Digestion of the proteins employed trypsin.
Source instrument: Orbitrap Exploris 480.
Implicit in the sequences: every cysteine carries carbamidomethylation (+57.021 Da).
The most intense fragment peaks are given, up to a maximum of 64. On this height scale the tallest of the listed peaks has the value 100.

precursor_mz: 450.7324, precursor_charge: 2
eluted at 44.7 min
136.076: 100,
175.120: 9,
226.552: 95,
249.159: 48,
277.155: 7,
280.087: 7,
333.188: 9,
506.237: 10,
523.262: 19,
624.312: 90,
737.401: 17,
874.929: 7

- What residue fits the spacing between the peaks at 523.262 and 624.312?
  For a gap of 101.050, the match is threonine (T), with residue mass 101.048.

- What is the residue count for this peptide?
  Residue count: 7.

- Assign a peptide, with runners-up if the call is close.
  IYTYQGR (95%)

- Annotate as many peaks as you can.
  136.076 is imm Y, 175.120 is y1, 249.159 is a2, 277.155 is b2, 506.237 is y4-NH3, 523.262 is y4, 624.312 is y5

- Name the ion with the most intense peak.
  Peak at m/z 136.076, assigned imm Y: the immonium ion of tyrosine.

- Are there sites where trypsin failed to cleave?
  It has none.

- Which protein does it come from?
  DNA-directed RNA polymerase (A4H02_09430, A0A1E3G088, Fervidobacterium thailandense), residues 486 to 492.

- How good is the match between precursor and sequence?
  Theory gives m/z 450.7323; the error is then +0.1 ppm.